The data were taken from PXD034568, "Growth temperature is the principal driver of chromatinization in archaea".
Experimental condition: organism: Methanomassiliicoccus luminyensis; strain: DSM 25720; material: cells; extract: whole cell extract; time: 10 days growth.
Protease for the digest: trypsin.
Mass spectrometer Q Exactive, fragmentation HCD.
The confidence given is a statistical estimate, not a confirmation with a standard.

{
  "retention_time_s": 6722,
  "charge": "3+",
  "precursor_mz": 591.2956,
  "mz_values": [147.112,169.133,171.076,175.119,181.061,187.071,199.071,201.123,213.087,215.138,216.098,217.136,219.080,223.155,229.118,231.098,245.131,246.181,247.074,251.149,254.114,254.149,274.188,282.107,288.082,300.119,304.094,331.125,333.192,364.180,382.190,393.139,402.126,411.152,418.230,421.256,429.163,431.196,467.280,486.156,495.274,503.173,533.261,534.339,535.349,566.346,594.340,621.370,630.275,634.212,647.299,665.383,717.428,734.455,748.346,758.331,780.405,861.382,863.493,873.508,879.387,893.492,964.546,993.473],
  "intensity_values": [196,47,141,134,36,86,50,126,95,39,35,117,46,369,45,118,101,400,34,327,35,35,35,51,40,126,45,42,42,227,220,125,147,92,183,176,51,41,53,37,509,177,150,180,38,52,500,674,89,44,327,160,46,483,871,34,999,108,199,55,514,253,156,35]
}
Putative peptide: HIMLVADLMTNDGDVK
Confidence in the match: confident, 99%
Modified residues: none
Calculated mass: 1770.8644 Da
Intensity explained: 67%
Bond coverage: 13 of 15
Neutral mass: 1770.865 Da
Order not fixed by the main ion series: H1-I2, G13-D14
Fragment annotation: y1 147.112, int. AD 187.071, int. DL-CO 201.123, int. TN 216.098, int. IM-CO 217.136, a2 223.155, int. DL 229.118, int. IM 245.131, y2 246.181, b2 251.149, int. DGD 288.082, int. TND 331.125, b6²⁺ 333.192, b3-H2O 364.180, b3 382.190, int. NDGD 402.126, y4 418.230, y8-H2O²⁺ 431.196, a4 467.280, b4 495.274, y5 533.261, a5 566.346, b5 594.340, y6-NH3 630.275, y6 647.299, b6 665.383, y7 748.346, b7 780.405, y8-H2O 861.382, y8 879.387, b8 893.492